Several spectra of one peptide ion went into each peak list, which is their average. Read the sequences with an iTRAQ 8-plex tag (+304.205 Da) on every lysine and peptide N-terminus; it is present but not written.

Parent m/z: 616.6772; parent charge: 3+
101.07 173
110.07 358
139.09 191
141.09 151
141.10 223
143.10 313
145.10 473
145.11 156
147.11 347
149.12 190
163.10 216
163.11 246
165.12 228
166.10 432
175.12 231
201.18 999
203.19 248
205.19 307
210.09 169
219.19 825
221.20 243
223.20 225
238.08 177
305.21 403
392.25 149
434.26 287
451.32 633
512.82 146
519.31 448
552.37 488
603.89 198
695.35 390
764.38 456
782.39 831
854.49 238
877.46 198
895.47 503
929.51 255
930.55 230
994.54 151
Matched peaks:
y1 +K	451.32
y2 +T	552.37
y5 +SSQ	854.49
b1 +S	392.25
b4 +TSD	695.35
b5 +S	782.39
b6 +I	895.47
b7 +V	994.54
b5-H2O	764.38
b6-H2O	877.46
imm. Q	101.07
tag ion	305.21
Peptide call: STSDSIVSSQTK, probability 0.99
Modified residues: only the fixed ones
Elemental formula: C63[13C]14H134N20[15N]2O29
Backbone bonds with an ion: 7 of 11
Protein match: Threonine/serine transporter TdcC (tdcC, P0AAD8)
Order not fixed by the main ion series: T2-D4, S8-Q10

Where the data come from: Material from Escherichia coli was analysed. Frag. method: HCD.